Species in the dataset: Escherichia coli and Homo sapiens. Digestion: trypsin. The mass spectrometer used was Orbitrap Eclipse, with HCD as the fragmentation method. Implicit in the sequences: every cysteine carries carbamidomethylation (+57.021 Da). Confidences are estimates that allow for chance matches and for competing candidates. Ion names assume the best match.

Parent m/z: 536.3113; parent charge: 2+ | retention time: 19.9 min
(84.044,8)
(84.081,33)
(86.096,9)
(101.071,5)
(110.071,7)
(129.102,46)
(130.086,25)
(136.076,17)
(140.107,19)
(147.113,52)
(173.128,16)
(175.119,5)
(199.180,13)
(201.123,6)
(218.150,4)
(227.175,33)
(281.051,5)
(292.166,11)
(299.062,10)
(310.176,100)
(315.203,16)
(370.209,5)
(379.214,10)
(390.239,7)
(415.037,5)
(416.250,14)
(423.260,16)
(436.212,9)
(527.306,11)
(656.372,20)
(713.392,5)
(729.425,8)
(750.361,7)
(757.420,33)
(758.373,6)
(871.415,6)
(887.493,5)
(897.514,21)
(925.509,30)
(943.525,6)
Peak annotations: imm(K-NH3) 84.081 | imm(L/I) 86.096 | y_1-H2O 129.102 | y_1-NH3 130.086 | y_1 147.113 | y_2-NH3 201.123 | y_2 218.150 | y_3 315.203 | b_6-H2O²⁺ 370.209 | b_6²⁺ 379.214 | y_4 416.250 | precursor-H2O²⁺ 527.306 | b_5 656.372 | a_6 729.425 | b_6 757.420 | y_8 887.493 | a_8 897.514 | b_8 925.509
Call: K[Propionyl]SIRDTPAK
Certainty: good, 85%
Modifications: propionylation on K1 | Calculated monoisotopic mass: 1070.6084 Da | Precursor mass error: -0.3 ppm | Intensity explained: 53% | Cleavages seen: 5 of 8 | Source protein: Nucleophosmin (NPM1, P06748)